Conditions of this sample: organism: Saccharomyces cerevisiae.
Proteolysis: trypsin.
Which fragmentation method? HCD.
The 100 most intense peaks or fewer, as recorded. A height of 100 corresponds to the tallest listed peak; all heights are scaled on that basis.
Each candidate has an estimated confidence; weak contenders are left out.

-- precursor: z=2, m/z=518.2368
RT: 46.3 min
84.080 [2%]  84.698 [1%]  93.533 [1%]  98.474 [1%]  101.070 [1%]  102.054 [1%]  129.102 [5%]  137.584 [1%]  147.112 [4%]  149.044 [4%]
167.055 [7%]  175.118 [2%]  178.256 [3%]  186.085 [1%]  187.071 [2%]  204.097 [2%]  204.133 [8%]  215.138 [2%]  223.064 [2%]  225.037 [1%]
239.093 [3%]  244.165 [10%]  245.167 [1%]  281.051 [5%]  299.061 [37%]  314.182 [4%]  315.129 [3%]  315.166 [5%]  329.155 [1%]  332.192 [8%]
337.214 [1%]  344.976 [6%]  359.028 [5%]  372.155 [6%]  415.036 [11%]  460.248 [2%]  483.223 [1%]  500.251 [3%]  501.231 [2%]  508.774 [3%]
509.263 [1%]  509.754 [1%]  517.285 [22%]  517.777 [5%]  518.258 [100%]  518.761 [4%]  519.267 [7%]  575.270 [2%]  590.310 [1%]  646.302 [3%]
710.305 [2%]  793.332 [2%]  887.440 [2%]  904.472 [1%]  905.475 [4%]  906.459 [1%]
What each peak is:
immonium K-NH3: 84.080
a1: 102.054
y1-H2O: 129.102
y1: 147.112
a2: 215.138
y2: 244.165
y2 M+1: 245.167
b3-H2O: 372.155
y4: 460.248
y5: 575.270
y6: 646.302
y7: 793.332
Potential peptides:
  ELM[Oxidation]ADTDPK - secure
Molecular formula: C42H70N10O18S
Monoisotopic mass: 1034.4590 Da
Explained intensity: 12%
Cleavages seen: 6 of 8
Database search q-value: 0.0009
Observed mass: 1034.459 Da
Stretches of unproven order: E1-L2, T6-D7